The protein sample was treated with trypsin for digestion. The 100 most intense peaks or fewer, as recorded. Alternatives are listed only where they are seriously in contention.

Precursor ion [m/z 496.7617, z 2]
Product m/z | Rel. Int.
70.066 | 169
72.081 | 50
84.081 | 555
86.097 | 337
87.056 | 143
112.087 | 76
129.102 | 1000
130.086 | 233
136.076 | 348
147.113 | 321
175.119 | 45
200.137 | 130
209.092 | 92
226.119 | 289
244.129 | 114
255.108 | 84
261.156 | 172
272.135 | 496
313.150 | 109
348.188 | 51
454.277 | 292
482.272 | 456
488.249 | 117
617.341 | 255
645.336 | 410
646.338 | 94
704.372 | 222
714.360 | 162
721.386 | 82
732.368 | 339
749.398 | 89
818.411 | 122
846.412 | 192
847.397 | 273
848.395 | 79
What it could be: {"RDPIYSNK": 0.99}
Modifications: none
Formula: C43H69N13O14
Measured neutral mass: 991.509 Da
Residues the ladder does not order: R1-D2, P3-I4
Matched peaks: 147.113 is y1, 261.156 is y2, 348.188 is y3, 721.386 is y6, 272.135 is b2, 482.272 is b4, 645.336 is b5, 732.368 is b6, 846.412 is b7, 129.102 is y1-H2O, 130.086 is y1-NH3, 244.129 is y2-NH3, 818.411 is y7-H2O, 255.108 is b2-NH3, 714.360 is b6-H2O, 454.277 is a4, 617.341 is a5, 704.372 is a6, 488.249 is prec-NH3++, 70.066 is imm. P, 84.081 is imm. K-NH3, 86.097 is imm. L/I, 87.056 is imm. N, 112.087 is imm. R-NH3, 136.076 is imm. Y, 646.338 is b5 isotope